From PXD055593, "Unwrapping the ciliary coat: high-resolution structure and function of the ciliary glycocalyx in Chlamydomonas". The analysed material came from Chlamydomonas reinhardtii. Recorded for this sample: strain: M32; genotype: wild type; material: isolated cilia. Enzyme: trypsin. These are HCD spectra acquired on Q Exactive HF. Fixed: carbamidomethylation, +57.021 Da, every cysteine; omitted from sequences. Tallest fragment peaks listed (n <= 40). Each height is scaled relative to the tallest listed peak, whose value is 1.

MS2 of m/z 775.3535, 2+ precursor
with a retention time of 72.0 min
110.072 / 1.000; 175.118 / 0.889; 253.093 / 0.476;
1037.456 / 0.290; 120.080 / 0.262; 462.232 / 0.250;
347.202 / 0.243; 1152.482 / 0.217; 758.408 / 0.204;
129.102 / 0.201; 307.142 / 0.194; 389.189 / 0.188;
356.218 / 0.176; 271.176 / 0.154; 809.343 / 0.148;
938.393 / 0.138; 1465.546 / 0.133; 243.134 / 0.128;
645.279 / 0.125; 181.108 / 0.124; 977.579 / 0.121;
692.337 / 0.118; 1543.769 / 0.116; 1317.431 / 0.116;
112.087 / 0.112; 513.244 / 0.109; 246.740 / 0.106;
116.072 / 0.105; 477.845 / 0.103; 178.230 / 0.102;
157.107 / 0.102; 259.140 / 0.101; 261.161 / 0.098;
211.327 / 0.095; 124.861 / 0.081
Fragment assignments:
y1: 175.118
y3: 347.202
y4: 462.232
y7: 809.343
y8: 938.393
y9: 1037.456
y10: 1152.482
y11 2+: 645.279
b2: 261.161
b4: 513.244
y1-H2O: 157.107
y2-NH3: 259.140
int HD: 253.093
immonium H: 110.072
immonium R-NH3: 112.087
immonium F: 120.080
First choice: FLHDVEMTDDATR
Confidence in the match: 99%
Modified residues: none | Theoretical neutral mass: 1548.6879 Da | Intensity explained: 64% | Cleavages seen: 8 of 12 | Observed mass: 1548.692 Da | Order not shown by the fragments: F1-L2, M7-D9, A11-T12